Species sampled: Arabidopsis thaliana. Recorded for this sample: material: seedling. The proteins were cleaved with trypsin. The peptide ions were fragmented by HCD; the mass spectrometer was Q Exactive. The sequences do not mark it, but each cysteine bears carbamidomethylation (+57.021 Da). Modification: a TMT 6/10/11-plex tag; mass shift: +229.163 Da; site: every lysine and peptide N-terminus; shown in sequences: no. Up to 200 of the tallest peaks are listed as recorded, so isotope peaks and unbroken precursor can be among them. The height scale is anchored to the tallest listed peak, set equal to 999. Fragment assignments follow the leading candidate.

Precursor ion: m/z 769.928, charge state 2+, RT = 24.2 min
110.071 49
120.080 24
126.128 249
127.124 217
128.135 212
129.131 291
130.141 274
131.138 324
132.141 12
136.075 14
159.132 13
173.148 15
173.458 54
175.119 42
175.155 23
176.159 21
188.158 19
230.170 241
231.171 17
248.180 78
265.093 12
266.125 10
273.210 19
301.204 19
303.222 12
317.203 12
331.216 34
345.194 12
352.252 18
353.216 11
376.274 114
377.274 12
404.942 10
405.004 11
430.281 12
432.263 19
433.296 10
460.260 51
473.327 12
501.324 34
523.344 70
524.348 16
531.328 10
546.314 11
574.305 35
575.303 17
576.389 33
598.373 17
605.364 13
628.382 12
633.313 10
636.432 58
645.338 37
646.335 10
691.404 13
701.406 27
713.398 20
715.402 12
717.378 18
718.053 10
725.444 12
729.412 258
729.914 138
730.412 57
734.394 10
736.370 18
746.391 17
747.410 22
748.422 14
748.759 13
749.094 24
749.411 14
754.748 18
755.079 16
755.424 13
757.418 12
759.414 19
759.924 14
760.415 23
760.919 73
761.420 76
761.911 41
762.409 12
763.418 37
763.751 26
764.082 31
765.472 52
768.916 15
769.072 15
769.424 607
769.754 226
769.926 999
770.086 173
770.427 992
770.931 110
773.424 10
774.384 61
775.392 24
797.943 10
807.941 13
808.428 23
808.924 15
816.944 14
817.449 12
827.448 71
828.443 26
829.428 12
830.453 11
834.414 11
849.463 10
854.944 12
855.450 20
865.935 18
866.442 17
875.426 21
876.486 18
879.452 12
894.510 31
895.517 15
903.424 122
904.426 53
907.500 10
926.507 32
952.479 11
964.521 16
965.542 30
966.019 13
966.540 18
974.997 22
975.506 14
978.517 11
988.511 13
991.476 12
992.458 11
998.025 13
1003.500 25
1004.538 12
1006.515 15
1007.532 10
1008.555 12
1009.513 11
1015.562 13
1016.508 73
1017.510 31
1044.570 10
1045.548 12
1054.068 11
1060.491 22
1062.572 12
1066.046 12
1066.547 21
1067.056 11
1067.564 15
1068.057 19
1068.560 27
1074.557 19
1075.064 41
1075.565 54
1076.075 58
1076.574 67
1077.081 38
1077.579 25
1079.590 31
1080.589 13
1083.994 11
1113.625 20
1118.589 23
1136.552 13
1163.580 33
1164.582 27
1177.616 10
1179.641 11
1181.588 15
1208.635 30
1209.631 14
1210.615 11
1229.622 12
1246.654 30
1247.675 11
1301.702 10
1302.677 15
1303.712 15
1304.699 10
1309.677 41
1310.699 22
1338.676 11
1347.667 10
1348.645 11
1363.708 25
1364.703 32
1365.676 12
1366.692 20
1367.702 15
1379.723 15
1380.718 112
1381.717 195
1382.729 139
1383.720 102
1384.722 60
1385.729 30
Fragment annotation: 120.080 imm. F; 126.128 reporter ion; 127.124 reporter ion; 128.135 reporter ion; 129.131 reporter ion; 130.141 reporter ion; 131.138 reporter ion; 132.141 reporter ion 13C; 230.170 whole tag; 231.171 whole tag 13C; 303.222 a1; 331.216 b1; 376.274 y1; 377.274 y1 13C; 432.263 a2; 460.260 b2; 523.344 y2; 524.348 y2 13C; 546.314 a3; 574.305 b3; 636.432 y3; 645.338 b4; 746.391 a5; 760.919 precursor-H2O^2; 761.420 precursor-NH3^2; 765.472 y4; 769.926 precursor^2; 770.427 precursor^2 13C; 770.931 precursor^2 13C2; 774.384 b5; 775.392 b5 13C; 875.426 a6; 894.510 y5; 895.517 y5 13C; 903.424 b6; 904.426 b6 13C; 965.542 y6; 966.540 y6 13C; 988.511 a7; 1016.508 b7; 1017.510 b7 13C; 1062.572 y7-NH3; 1079.590 y7; 1080.589 y7 13C; 1163.580 b8; 1164.582 b8 13C; 1208.635 y8; 1209.631 y8 13C
Best match: TENAEEIFK - high, 99%
Formula: C63[13C]8H113N13[15N]2O22 | Monoisotopic mass: 1537.8394 Da | Share of listed intensity explained: 53% | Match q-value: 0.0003 | Precursor neutral mass: 1537.841 Da | Stretches of unproven order: none